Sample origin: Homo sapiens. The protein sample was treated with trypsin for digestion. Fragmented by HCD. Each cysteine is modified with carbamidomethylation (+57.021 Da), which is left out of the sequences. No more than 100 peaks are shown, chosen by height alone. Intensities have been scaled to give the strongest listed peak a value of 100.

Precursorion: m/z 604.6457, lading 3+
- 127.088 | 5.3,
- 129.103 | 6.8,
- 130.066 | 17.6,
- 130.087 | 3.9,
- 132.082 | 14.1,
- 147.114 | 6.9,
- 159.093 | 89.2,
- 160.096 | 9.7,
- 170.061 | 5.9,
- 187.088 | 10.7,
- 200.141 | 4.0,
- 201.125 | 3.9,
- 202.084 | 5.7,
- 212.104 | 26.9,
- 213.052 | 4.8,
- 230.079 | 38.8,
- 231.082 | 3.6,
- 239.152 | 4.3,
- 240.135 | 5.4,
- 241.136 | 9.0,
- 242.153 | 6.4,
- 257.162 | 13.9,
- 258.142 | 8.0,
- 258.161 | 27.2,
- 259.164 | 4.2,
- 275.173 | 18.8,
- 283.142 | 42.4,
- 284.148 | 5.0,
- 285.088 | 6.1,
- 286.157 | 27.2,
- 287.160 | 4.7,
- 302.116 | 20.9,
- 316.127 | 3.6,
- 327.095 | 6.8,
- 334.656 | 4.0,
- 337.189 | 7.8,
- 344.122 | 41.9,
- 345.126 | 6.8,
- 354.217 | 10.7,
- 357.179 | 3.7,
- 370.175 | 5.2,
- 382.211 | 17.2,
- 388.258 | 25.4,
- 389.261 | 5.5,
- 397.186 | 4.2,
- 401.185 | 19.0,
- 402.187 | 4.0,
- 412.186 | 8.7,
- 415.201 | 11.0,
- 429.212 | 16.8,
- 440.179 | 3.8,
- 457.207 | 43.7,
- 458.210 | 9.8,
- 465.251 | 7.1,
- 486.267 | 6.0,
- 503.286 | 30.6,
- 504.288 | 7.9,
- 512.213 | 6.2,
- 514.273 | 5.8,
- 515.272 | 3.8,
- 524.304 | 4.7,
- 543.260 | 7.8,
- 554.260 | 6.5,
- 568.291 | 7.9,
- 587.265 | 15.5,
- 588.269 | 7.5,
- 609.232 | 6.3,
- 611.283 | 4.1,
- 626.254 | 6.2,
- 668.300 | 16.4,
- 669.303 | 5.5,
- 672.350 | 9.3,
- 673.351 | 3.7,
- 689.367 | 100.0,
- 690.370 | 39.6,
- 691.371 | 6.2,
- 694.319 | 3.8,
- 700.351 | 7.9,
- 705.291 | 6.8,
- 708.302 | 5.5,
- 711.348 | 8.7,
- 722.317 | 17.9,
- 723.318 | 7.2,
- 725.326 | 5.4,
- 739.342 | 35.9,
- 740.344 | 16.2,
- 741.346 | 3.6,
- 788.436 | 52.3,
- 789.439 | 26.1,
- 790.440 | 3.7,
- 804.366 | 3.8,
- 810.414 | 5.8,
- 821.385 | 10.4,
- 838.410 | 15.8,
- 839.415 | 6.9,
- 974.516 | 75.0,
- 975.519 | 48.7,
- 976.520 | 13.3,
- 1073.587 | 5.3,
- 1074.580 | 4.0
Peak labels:
* 689.367 = y5
* 159.093 = imm. W
* 974.516 = y7
* 788.436 = y6
* 975.519 = y7 iso1
* 457.207 = b4
* 283.142 = internal PNA
* 344.122 = b3
* 690.370 = y5 iso1
* 230.079 = b2
* 739.342 = b7
* 503.286 = y4
* 286.157 = internal VW
* 258.161 = internal VW-CO
* 212.104 = internal PN
* 789.439 = y6 iso1
* 388.258 = y3
* 302.116 = internal WD
* 401.185 = internal VWD
* 275.173 = y2
* 722.317 = b7-NH3
* 382.211 = internal PNAV
* 429.212 = a4
* 668.300 = b6
* 740.344 = b7 iso1
* 838.410 = b8
* 587.265 = internal WVWD
* 257.162 = y2-H2O
* 976.520 = y7 iso2
* 415.201 = internal WDI
* 821.385 = b8-NH3
* 458.210 = b4 iso1
* 160.096 = imm. W iso1
* 711.348 = a7
* 568.291 = internal PNAVW
* 504.288 = y4 iso1
* 543.260 = internal WDIQ
* 588.269 = internal WVWD iso1
* 723.318 = b7-NH3 iso1
* 839.415 = b8 iso1
* 147.114 = y1
* 327.095 = b3-NH3
* 129.103 = y1-H2O
* 345.126 = b3 iso1
* 554.260 = b5
* 242.153 = internal IQ
* 691.371 = y5 iso2
* 514.273 = internal VWDI
* 810.414 = a8
* 202.084 = a2
* 669.303 = b6 iso1
* 389.261 = y3 iso1
* 1073.587 = y8
* 284.148 = internal PNA iso1
* 213.052 = b2-NH3
* 287.160 = internal VW iso1
* 259.164 = internal VW-CO iso1
* 402.187 = internal VWD iso1
* 130.087 = y1-NH3
* 440.179 = b4-NH3
* 515.272 = internal VWDI iso1
* 357.179 = internal DIQ
* 790.440 = y6 iso2
* 741.346 = b7 iso2
* 231.082 = b2 iso1
* 316.127 = a3
Best hit: NDNIPNAVWVWDIQK
Probability correct: 99%
Formula: C83H122N22O24
Protein: WD repeat-containing protein WRAP73 (WRAP73, Q9P2S5)
Protein positions: 349-363
Taxon: Homo sapiens